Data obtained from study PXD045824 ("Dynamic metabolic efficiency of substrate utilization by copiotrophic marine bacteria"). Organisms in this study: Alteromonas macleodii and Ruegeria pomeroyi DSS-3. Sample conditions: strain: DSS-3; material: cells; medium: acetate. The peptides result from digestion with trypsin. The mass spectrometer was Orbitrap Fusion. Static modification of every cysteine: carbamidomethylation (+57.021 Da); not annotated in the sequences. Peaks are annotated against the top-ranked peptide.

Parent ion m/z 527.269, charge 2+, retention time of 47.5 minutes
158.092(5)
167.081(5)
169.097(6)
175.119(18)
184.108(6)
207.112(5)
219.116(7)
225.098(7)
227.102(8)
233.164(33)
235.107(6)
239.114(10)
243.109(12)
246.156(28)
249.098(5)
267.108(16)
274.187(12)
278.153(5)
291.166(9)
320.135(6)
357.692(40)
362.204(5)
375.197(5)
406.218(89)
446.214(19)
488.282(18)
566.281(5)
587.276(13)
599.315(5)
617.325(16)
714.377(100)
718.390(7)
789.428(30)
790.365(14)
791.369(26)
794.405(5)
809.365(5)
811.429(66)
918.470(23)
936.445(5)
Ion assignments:
ion	m/z
y1-NH3	158.092
y1	175.119
b3-H2O	225.098
int PE	227.102
b3	243.109
y2	246.156
y6(2+)	357.692
y3	375.197
y7(2+)	406.218
y4	488.282
int PPELE	566.281
y5-H2O	599.315
y5	617.325
y6	714.377
b8-H2O	790.365
y7-NH3	794.405
y7	811.429
Peptide call: GANPPELEAR (99%)
PTMs: none
Chemical formula: C44H72N14O16
Share of listed intensity explained: 63%
Bond coverage: 7 of 9
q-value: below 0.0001
Species: Ruegeria pomeroyi
Residues whose order the peaks leave open: G1-N3